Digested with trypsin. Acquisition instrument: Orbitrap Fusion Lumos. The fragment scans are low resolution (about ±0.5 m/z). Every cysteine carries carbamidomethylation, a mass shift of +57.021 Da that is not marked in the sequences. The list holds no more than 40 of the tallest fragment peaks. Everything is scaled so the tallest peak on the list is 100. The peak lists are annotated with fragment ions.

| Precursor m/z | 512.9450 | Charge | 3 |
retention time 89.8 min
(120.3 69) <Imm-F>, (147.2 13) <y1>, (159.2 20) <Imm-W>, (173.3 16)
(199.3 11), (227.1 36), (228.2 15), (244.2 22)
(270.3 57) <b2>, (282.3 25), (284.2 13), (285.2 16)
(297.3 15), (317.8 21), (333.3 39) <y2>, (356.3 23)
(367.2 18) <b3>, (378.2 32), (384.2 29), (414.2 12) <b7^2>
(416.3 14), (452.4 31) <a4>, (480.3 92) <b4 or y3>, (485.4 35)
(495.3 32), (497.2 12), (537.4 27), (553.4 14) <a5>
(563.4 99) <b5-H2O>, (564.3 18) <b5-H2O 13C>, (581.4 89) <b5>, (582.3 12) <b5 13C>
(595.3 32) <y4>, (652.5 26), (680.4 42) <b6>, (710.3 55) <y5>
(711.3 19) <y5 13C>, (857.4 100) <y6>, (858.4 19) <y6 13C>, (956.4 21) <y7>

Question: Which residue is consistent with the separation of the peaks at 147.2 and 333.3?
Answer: Measured gap 186.1 versus residue mass 186.1: a match to tryptophan (W).

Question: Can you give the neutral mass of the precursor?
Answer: Neutral mass = 3 × (m/z − 1.00728) = 1535.813 Da.

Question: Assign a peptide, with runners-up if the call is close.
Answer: RLPITVFDDFWK 99%

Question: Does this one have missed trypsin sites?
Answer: 1 missed, following R1.

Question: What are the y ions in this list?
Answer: y1, y2, y4, y5, y6 and y7.

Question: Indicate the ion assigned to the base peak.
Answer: m/z 857.4 is assigned as y6, that is, the last 6 residues (FDDFWK), charge 1+.